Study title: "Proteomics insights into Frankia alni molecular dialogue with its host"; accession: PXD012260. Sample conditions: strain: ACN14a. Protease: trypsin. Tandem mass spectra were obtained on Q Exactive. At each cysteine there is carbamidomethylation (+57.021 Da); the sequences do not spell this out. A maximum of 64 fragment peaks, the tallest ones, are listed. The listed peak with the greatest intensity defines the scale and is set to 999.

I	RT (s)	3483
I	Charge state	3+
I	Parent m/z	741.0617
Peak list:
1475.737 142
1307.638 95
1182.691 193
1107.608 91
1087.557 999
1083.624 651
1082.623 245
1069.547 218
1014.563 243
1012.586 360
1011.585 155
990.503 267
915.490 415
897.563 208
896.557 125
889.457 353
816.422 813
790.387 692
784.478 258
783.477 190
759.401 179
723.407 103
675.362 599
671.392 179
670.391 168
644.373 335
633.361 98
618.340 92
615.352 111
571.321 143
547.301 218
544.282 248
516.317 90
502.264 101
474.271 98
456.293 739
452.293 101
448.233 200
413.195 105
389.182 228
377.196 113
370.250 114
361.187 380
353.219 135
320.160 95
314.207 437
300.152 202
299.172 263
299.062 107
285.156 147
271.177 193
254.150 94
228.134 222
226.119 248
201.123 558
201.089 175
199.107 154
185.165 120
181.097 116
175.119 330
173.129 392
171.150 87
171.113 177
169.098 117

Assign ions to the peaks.
173.129 → a2
175.119 → y1
201.123 → b2
226.119 → int. PAG
228.134 → int. GAV
299.172 → int. GAVA
314.207 → b3
320.160 → int. VGY
377.196 → y3
389.182 → int. PAGY
448.233 → y4
544.282 → y11++
547.301 → y5
615.352 → b6-H2O
618.340 → y6
633.361 → b6
675.362 → y7
790.387 → y8
889.457 → y9
990.503 → y10
1069.547 → y11-H2O
1087.557 → y11
1307.638 → y13
1475.737 → y15

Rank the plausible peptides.
SLLVGYLPAGYPTVDGAVAAMR (prob. 99%)

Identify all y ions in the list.
y1, y3, y4, y5, y6, y7, y8, y9, y10, y11, y13 and y15.

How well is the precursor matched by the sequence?
Using the theoretical m/z of 741.0610, one obtains an error of +0.9 ppm.

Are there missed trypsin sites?
Count: 0.

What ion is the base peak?
The peak at m/z 1087.557 comes from y11, that is, the last 11 residues (PTVDGAVAAMR), charge 1+.